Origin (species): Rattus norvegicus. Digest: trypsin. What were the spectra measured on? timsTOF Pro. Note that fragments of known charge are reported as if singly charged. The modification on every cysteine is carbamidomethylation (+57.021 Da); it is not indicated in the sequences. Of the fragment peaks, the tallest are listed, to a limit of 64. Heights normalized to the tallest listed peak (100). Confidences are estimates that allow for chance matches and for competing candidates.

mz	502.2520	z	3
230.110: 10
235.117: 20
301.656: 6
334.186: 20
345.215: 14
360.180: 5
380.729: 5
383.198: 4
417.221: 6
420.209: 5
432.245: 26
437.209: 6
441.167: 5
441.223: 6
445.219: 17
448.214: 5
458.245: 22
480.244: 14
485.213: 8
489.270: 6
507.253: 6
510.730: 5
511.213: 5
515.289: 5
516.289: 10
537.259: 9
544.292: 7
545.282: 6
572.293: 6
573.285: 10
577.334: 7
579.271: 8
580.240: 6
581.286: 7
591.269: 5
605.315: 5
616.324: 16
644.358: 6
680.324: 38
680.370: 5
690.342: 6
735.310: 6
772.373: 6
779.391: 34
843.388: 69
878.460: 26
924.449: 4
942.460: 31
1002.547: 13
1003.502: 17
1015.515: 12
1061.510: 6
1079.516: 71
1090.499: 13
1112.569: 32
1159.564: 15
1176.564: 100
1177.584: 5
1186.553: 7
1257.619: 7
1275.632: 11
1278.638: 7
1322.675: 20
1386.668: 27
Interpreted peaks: 345.215 -> y3 +PTK | 432.245 -> y4 +S | 579.271 -> y5 +M(+15.99) | 680.324 -> y6 +T | 843.388 -> y7 +Y | 942.460 -> y8 +V | 1079.516 -> y9 +H | 1176.564 -> y10 +P | 1275.632 -> y11 +V | 230.110 -> b2 +TQ | 537.259 -> b9++ | 616.324 -> y6-CH4SO | 779.391 -> y7-CH4SO | 878.460 -> y8-CH4SO | 924.449 -> y8-H2O | 1015.515 -> y9-CH4SO | 1061.510 -> y9-H2O | 1112.569 -> y10-CH4SO | 1159.564 -> y10-NH3 | 1257.619 -> y11-H2O | 1386.668 -> y12-NH3 | 545.282 -> b5-H2O | 644.358 -> b6-H2O | 235.117 -> internal PH | 334.186 -> internal VPH
Sequences that fit:
1. TQVPHVYTM(+15.99)SPTK	0.99
Molecular formula: C66H105N17O21S | Calculated mass: 1503.7392 Da | Precursor error: -3.3 ppm | Backbone bonds with an ion: 9 of 12 | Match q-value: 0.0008 | Precursor neutral mass: 1503.734 Da | Stretches of unproven order: T1-Q2, P11-K13